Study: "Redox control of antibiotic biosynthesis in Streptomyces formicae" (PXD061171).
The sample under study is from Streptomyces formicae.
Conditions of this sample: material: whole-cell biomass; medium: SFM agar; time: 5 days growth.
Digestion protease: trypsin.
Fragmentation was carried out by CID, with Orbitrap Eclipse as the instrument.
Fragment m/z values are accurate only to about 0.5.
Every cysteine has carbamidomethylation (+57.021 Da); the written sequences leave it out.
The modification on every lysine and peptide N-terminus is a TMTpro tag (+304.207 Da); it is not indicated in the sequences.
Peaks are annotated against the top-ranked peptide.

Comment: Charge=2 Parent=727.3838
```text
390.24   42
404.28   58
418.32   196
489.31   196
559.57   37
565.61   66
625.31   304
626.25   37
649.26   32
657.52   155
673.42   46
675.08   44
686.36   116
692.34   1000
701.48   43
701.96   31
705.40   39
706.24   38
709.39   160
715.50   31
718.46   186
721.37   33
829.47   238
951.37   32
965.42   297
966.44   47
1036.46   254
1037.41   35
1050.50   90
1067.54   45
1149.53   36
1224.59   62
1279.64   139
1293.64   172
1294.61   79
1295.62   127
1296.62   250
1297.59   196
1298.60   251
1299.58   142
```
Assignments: 404.28 -> b1, 705.40 -> a4, 715.50 -> b4-18, 718.46 -> precursor-18^2, 721.37 -> y6, 951.37 -> y8, 1050.50 -> y9, 1067.54 -> b7, 1279.64 -> b9
Possible sequences:
- VVTEYGNPDR - fairly high
PTMs: only the fixed ones
Theoretical neutral mass: 1452.7533 Da
Precursor error: -0.2 ppm
Explained intensity: 12%
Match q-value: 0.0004
Organism: Streptomyces formicae
Neutral mass: 1452.753 Da
Order taken from the database: T3-E4, Y5-N7, P8-D9